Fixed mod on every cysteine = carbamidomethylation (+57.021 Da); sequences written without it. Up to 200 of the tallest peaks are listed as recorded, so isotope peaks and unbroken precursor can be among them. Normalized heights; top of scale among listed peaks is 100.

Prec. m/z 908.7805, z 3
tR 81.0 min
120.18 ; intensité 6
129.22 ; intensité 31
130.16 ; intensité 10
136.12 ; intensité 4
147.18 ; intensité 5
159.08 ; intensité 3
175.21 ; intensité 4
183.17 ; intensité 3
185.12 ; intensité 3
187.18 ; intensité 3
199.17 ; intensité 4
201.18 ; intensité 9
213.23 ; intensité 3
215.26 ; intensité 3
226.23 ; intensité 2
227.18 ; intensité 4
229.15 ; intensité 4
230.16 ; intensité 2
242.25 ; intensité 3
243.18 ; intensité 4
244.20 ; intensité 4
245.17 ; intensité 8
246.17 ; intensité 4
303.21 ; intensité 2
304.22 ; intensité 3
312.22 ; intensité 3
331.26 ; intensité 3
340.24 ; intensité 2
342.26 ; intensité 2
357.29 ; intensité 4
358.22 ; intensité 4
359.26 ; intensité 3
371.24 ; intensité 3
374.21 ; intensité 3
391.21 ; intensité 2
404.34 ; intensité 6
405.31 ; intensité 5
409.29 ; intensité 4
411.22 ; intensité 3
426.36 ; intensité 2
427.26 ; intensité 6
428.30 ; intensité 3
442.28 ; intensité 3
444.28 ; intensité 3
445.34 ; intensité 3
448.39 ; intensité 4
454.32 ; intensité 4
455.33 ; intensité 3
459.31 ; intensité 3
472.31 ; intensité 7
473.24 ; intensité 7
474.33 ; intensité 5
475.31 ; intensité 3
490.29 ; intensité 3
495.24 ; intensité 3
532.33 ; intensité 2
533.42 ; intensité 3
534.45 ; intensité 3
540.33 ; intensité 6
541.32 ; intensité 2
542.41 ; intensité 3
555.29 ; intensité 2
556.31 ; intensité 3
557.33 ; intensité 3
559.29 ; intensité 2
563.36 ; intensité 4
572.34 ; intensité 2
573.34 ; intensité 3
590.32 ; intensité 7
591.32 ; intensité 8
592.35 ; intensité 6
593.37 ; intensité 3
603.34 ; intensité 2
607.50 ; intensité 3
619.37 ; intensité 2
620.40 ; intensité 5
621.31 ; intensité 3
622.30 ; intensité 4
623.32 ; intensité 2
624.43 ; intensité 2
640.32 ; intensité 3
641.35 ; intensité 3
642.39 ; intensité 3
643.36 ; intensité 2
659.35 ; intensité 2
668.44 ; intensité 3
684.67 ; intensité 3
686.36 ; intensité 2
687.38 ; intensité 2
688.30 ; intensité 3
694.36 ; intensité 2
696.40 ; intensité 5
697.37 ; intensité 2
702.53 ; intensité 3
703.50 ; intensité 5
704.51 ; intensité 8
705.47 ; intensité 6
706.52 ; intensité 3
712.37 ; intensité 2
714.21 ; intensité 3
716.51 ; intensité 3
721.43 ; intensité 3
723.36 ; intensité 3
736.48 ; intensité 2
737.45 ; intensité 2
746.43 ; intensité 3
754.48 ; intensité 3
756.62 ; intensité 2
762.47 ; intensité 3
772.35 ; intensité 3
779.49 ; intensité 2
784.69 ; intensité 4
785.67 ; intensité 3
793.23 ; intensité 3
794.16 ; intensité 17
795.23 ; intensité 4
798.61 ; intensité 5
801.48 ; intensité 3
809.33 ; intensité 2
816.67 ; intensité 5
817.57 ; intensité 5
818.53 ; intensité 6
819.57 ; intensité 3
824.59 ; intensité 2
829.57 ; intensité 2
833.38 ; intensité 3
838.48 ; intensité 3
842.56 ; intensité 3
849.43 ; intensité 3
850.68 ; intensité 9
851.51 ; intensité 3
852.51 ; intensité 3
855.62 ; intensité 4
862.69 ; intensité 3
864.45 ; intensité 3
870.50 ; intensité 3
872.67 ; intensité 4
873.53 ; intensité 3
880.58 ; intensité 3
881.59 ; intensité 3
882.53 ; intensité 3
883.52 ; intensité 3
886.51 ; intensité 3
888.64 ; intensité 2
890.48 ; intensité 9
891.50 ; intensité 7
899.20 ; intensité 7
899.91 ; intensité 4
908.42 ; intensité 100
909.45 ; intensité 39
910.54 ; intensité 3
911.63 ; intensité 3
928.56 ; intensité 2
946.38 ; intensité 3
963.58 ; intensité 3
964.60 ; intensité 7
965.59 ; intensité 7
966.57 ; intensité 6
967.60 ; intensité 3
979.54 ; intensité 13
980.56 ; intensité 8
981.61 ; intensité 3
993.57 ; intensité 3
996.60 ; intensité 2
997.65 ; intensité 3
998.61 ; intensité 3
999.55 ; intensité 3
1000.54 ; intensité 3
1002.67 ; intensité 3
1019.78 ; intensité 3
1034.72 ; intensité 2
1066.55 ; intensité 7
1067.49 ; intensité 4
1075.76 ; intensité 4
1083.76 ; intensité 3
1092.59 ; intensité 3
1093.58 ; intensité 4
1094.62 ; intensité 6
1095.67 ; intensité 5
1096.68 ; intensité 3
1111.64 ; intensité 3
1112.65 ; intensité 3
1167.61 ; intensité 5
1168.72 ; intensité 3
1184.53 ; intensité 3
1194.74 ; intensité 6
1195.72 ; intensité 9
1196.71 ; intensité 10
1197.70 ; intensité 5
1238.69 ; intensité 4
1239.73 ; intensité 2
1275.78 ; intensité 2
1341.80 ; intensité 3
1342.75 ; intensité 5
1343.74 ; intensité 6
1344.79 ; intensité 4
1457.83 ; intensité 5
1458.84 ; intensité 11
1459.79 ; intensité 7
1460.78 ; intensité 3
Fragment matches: imm W (159.08) | y1 (175.21) | b2 (245.17) | y2 (304.22) | b3-H2O (340.24) | b3 (358.22) | b4 (445.34) | y4 (540.33) | y4 iso1 (541.32) | b6 (686.36) | y6 (696.40) | y6 iso1 (697.37) | b14^2+ (779.49) | y14^2+ (798.61) | y16^2+ (890.48) | b8-NH3 (928.56) | y8 (979.54) | y8 iso1 (980.56) | b19-H2O^2+ (1034.72) | y9 (1066.55) | y9 iso1 (1067.49) | y10 (1167.61) | y10 iso1 (1168.72) | y11 (1238.69) | y11 iso1 (1239.73) | b23^2+ (1275.78)
Suggested sequence: EDISLQMQAILDEATSPWGVHVER [confident]
Mods: none
Formula: C118H186N32O40S
Monoisotopic mass: 2723.3225 Da
Precursor mass error: -1.0 ppm
Bond coverage: 14 of 23
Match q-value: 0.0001
Species: Exaiptasia diaphana
Neutral mass: 2723.320 Da
Order taken from the database: E1-D2, L5-Q6, M7-Q8, A9-I10, L11-E13, P17-W18, G19-V20, H21-V22

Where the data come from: Derived from Exaiptasia diaphana. Sample conditions: material: host tissue fraction (symbionts removed). The peptides result from digestion with trypsin. Measured on Orbitrap Fusion Lumos (HCD). The fragment scans are low resolution (about ±0.5 m/z).